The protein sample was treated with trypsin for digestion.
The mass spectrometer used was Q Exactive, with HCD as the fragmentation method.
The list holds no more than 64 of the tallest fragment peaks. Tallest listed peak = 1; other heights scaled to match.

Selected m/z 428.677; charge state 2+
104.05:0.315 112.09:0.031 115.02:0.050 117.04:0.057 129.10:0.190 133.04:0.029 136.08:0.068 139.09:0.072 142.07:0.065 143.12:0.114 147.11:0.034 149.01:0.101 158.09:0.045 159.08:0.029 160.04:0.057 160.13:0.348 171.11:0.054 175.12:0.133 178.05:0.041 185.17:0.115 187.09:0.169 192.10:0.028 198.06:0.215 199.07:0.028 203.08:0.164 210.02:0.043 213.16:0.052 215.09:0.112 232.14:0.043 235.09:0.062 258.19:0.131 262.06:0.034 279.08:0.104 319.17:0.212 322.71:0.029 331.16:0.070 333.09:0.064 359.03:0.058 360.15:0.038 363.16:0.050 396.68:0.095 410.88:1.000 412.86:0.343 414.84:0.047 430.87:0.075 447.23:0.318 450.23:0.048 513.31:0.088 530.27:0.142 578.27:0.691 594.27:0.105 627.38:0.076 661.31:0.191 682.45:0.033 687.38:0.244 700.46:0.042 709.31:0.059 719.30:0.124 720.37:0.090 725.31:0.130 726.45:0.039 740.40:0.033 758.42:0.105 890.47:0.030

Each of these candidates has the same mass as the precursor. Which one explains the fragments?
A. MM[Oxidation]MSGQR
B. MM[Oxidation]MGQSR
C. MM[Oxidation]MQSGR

C; MM[Oxidation]MQSGR. Matched b and y ions per candidate: 6 for A, 6 for B and 8 for C.

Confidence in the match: highly likely, 90%
Other possibilities: M[Oxidation]MMQSGR - less likely, 5%
Annotation (best match):
ion	m/z
immonium M	104.05
immonium R-NH3	112.09
y1-NH3	158.09
y1	175.12
b2-CH4SO	215.09
y2	232.14
b2	279.08
y3	319.17
y6-CH4SO++	331.16
y6++	363.16
prec-CH4SO++	396.68
y4	447.23
y5	578.27
y6-CH4SO	661.31
y6	725.31